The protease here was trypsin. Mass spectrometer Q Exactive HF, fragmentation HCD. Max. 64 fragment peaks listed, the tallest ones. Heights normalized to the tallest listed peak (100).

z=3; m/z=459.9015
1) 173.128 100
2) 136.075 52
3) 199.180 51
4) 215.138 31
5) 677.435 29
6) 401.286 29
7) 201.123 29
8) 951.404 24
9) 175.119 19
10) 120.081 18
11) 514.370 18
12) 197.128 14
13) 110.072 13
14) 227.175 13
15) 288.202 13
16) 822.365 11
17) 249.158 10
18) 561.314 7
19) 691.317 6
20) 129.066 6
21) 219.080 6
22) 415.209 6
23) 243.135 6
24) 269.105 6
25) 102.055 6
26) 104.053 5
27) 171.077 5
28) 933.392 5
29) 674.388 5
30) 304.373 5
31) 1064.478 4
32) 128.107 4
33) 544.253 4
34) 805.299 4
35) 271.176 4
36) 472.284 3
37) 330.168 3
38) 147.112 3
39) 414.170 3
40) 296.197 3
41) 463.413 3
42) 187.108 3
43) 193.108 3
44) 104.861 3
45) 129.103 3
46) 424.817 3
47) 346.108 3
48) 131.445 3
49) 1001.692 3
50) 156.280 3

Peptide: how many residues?
11 residues.

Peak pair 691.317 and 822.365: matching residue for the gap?
gap=131.048; residue=methionine (M); residue mass=131.040

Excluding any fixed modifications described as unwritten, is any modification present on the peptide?
The answer is no.

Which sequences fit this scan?
  IISIEMFEHMK	secure

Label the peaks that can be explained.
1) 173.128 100 none
2) 136.075 52 none
3) 199.180 51 a2
4) 215.138 31 none
5) 677.435 29 none
6) 401.286 29 none
7) 201.123 29 none
8) 951.404 24 y7
9) 175.119 19 none
10) 120.081 18 Imm-F
11) 514.370 18 none
12) 197.128 14 none
13) 110.072 13 Imm-H
14) 227.175 13 b2
15) 288.202 13 none
16) 822.365 11 y6
17) 249.158 10 none
18) 561.314 7 none
19) 691.317 6 y5
20) 129.066 6 none
21) 219.080 6 none
22) 415.209 6 y3
23) 243.135 6 none
24) 269.105 6 none
25) 102.055 6 Imm-E
26) 104.053 5 Imm-M
27) 171.077 5 none
28) 933.392 5 y7-H2O
29) 674.388 5 none
30) 304.373 5 none
31) 1064.478 4 y8
32) 128.107 4 none
33) 544.253 4 y4
34) 805.299 4 none
35) 271.176 4 none
36) 472.284 3 none
37) 330.168 3 int. SIE
38) 147.112 3 y1
39) 414.170 3 none
40) 296.197 3 b3-H2O
41) 463.413 3 none
42) 187.108 3 none
43) 193.108 3 none
44) 104.861 3 none
45) 129.103 3 y1-H2O
46) 424.817 3 none
47) 346.108 3 none
48) 131.445 3 none
49) 1001.692 3 none
50) 156.280 3 none

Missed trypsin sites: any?
None present.

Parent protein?
Uncharacterized protein (PCOR1329_LOCUS81733, A0ABN9Y1U4, Prorocentrum cordatum), residues 234 to 244.

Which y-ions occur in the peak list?
y1, y3, y4, y5, y6, y7 and y8.

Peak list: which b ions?
b2.